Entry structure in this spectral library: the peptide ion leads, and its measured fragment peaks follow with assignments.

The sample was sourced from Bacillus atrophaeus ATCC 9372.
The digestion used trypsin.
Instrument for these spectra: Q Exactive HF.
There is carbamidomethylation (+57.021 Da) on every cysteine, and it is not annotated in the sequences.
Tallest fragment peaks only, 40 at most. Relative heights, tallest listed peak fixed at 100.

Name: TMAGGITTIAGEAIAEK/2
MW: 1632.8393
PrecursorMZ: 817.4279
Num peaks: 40
143.117 10 internal-GI-28
147.112 7 y1
157.097 37
171.113 10 internal-GI
205.100 56 a2
233.095 51 b2
271.176 16
284.195 11
304.130 11 b3
304.164 20
337.186 10
347.192 25 y3
400.164 27 b5-18
418.171 14 b5
455.260 9
460.277 12 y4
503.264 25
513.248 14 b6-18
531.312 14 y5
604.335 8
614.297 9 b7-18
717.375 45 y7
719.370 8
788.414 63 y8
901.498 30 y9
904.443 8
961.468 25
1002.545 46 y10
1010.469 11
1048.501 53
1103.591 100 y11
1161.567 10
1216.657 13
1218.610 35
1273.684 11 y13
1330.714 20 y14
1331.711 21 y14 M+1
1332.680 10
1401.757 25 y15
1403.737 8
Confidence in the match: 0.99

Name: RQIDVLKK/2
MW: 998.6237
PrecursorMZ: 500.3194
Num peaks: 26
71.187 6
72.081 6 immonium V
84.081 40 immonium K-17
86.097 17 immonium L/I
104.953 6
129.102 100 y1-18
130.086 18 y1-17
147.112 28 y1
150.321 8
173.078 10
208.107 7
257.194 7 y2-18
275.208 10 y2
360.913 10
378.930 8
388.878 9
472.914 8
482.862 8
487.353 7 y4
513.276 20 b4
612.346 13 b5
697.426 6
713.577 6
725.426 36 b6
758.438 24
853.524 17 b7
Confidence in the match: 0.99

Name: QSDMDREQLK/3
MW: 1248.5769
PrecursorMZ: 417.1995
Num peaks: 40
101.071 33 a1
102.055 18 immonium E
120.081 29
126.055 22
129.102 100 y1-18
130.086 44 y1-17
147.113 66 y1
171.076 25
175.118 94
219.149 16
246.156 21
308.680 16
314.158 15
317.192 66
337.203 28 y5^2
346.972 16
384.228 39
394.715 34 y6^2
401.179 16 internal-DRE
411.196 59 parent-18^3
446.236 59
460.236 65 y7^2
486.695 59 b8-18^2
490.238 19
493.735 16
517.752 67 y8^2
529.236 16 internal-DREQ
531.336 14
552.251 17 b9^2
558.264 31
559.341 15
561.262 25 y9^2
567.270 71
574.365 22
575.784 30
576.286 34
589.308 30
590.300 15
676.338 15
693.372 15
Confidence in the match: 0.99